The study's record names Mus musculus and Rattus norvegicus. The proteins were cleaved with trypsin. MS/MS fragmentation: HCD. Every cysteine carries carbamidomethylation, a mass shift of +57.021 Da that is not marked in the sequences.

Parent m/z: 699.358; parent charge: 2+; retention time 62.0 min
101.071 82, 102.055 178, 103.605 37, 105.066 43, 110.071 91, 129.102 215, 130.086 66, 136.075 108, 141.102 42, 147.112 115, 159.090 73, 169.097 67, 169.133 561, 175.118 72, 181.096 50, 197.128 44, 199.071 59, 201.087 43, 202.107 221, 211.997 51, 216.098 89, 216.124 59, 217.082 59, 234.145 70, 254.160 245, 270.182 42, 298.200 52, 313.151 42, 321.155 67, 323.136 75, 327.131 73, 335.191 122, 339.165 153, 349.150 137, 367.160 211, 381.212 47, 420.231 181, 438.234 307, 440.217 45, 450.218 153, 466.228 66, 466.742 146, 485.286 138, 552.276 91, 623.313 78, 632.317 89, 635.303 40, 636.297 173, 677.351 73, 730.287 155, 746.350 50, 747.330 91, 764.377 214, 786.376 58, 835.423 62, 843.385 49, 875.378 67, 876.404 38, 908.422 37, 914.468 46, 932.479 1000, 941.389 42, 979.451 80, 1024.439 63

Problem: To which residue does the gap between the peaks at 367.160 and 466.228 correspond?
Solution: It works out to 99.068, which fits valine (V) (residue mass 99.068).

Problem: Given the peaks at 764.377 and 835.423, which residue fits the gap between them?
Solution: Gap of 71.046 observed, consistent with residue mass 71.037 for alanine (A).

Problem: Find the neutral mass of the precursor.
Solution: The value is 1396.701 Da, the product of (m/z − 1.00728) and 2.

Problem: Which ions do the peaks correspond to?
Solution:
| m/z | ion |
|---|---|
| 101.071 | imm. Q |
| 129.102 | y1-H2O |
| 130.086 | y1-NH3 |
| 136.075 | imm. Y |
| 147.112 | y1 |
| 216.098 | int. ASG |
| 313.151 | int. PASG |
| 339.165 | a4 |
| 349.150 | b4-H2O |
| 367.160 | b4 |
| 381.212 | y3 |
| 438.234 | a5 |
| 466.228 | b5 |
| 466.742 | y10 2+ |
| 677.351 | y7 |
| 764.377 | y8 |
| 835.423 | y9 |
| 914.468 | y10-H2O |
| 932.479 | y10 |

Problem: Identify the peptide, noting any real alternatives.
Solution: (pyro)-QGTPVPASGPAAAYK - 0.99

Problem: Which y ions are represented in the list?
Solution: y1, y3, y7, y8, y9 and y10.

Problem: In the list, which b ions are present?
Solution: b4 and b5.

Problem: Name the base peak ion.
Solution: m/z 932.479 is labelled y10, which refers to the last 10 residues (PASGPAAAYK), charge 1+.